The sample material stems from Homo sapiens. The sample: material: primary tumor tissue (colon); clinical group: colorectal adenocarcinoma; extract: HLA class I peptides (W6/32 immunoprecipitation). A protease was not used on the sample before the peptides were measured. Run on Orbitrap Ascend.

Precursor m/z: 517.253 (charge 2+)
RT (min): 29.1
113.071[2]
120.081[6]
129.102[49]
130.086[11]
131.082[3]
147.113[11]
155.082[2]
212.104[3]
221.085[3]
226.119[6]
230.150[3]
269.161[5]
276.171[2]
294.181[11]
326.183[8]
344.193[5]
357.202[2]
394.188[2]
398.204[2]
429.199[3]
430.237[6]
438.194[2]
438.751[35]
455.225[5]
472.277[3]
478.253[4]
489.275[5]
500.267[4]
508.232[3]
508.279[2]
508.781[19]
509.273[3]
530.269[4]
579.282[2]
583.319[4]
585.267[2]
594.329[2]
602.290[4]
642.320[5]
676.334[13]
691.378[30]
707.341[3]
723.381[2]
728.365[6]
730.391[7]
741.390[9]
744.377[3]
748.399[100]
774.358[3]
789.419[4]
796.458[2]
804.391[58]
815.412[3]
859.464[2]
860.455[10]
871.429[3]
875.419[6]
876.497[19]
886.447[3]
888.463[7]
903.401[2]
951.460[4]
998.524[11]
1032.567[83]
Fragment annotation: 147.113 y1; 579.282 y5; 707.341 y6; 804.391 y7; 455.225 b5; 129.102 y1-H2O; 130.086 y1-NH3; 394.188 y7-NH3^2+; 212.104 b3-H2O; 438.194 b5-NH3; 131.082 a2
Leading candidate: ASAPQMDVSK (confidence 99%)
Mods: none | Theoretical neutral mass: 1032.4910 Da | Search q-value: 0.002 | Neutral mass: 1032.491 Da | Residues whose order the peaks leave open: A1-A3, M6-S9
Likely interfering peptide: GTKGPSNVFK, charge 2, m/z 517.79; its peaks: 294.181 y2; 344.193 b4; 594.329 y5; 642.320 b7; 691.378 y6; 741.390 b8; 748.399 y7; 876.497 y8; 888.463 b9